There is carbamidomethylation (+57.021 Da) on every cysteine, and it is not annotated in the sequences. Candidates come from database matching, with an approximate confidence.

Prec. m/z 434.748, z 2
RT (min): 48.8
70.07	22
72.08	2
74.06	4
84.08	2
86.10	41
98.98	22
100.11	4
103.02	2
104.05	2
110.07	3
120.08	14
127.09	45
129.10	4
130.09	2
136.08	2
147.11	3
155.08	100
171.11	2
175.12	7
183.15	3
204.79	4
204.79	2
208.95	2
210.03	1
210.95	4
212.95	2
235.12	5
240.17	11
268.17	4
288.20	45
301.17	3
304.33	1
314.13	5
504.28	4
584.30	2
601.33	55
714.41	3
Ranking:
1. GPIPTDLR (0.99)
Molecular formula: C38H65N11O12; Theoretical neutral mass: 867.4814 Da; Bond coverage: 5 of 7; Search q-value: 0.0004
Annotated peaks:
* 155.08 = b2
* 601.33 = y5
* 127.09 = a2
* 288.20 = y2
* 86.10 = immonium L/I
* 70.07 = immonium P
* 240.17 = a3
* 175.12 = y1
* 314.13 = internal PTD
* 504.28 = y4
* 74.06 = immonium T
* 268.17 = b3
* 714.41 = y6
* 301.17 = y5^2+
* 584.30 = y5-NH3

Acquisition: Protein digestion was performed with trypsin. The mass spectrometer used for acquisition was Q Exactive.